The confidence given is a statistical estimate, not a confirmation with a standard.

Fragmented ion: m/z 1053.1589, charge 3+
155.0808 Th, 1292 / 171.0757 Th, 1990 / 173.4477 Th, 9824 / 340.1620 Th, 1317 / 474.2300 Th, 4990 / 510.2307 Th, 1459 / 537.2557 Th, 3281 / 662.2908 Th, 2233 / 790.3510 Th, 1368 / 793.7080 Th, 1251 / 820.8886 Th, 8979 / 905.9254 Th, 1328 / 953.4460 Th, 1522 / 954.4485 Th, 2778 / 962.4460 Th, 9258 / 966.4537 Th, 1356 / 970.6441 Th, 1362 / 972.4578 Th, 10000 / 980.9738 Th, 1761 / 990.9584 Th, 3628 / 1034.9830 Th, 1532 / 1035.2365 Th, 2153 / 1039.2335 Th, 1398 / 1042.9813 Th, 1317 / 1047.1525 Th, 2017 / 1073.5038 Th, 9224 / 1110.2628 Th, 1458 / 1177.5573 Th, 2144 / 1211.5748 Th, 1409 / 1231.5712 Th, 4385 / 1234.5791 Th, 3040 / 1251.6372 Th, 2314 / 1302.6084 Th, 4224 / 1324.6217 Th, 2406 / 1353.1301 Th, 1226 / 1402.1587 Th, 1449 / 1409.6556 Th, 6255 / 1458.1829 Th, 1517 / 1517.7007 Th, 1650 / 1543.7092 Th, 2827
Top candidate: GGAGPP[Oxidation]GPEGGKGAAGP[Oxidation]P[Oxidation]GPP[Oxidation]GAAGTP[Oxidation]GLQGMP[Oxidation]GER (0.40)
Measured neutral mass: 3156.455 Da
Fragment assignments: y4+ (474.2300) | y6+ +GM (662.2908) | y7+ +Q (790.3510) | y10+ +P[Oxidation]GL (1073.5038) | y10++ (537.2557) | y12+ +GT (1231.5712) | y13+ +A (1302.6084) | y16+ +P[Oxidation]GA (1543.7092) | y17++ +P (820.8886) | y19++ +P[Oxidation]G (905.9254) | y20++ +P[Oxidation] (962.4460) | y21++ +G (990.9584) | y27++ (1211.5748) | y29++ +PE (1324.6217) | y30++ +G (1353.1301) | y31++ +P[Oxidation] (1409.6556) | y32++ +P (1458.1829) | b5+ (340.1620) | b7+ +P[Oxidation]G (510.2307) | b15+ (1177.5573) | b16+ +G (1234.5791) | b19+ +P[Oxidation]P[Oxidation]G (1517.7007) | b26++ (1042.9813) | y20-H2O++ (953.4460) | precursor-H2O+++ (1047.1525) | int(GP) (155.0808) | int(P[Oxidation]G) (171.0757)

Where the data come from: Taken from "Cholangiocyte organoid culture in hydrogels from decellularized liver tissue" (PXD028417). The sample material stems from Homo sapiens. Experimental condition: run type: medium control; material: liver extracellular matrix hydrogel without cells; medium: human liver extracellular matrix hydrogel. Enzyme: trypsin. Instrument and fragmentation method: Orbitrap Fusion, HCD.